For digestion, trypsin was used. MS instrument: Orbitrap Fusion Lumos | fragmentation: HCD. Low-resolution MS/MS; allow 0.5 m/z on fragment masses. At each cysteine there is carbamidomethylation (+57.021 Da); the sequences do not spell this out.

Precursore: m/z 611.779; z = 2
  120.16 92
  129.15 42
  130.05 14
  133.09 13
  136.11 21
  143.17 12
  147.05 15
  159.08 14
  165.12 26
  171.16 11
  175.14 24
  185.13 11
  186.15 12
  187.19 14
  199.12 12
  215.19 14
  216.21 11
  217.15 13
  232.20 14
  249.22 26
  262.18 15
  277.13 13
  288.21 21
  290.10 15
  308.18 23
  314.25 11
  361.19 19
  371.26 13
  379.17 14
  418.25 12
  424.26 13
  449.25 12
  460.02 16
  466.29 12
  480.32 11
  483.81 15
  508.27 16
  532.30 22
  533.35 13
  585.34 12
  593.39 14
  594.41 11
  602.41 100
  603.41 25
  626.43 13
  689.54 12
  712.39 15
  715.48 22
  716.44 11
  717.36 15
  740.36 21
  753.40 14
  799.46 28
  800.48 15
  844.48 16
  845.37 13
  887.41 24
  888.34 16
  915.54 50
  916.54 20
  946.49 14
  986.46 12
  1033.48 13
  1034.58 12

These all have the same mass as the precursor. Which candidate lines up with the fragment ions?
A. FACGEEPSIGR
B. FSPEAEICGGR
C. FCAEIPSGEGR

C, sequence FCAEIPSGEGR. Matched ions (b and y): 4 for A, 4 for B and 11 for C.

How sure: very strong
Identified fragments:
mz,ion
602.41,y6
915.54,y9
603.41,y6 isotope
175.14,y1
308.18,b2
715.48,y7
916.54,y9 isotope
361.19,b3-H2O or y3
508.27,b4
844.48,y8 or b8-H2O
290.10,b2-H2O
379.17,b3
215.19,y2-NH3
232.20,y2
418.25,y4
585.34,y6-NH3
480.32,a4
716.44,y7 isotope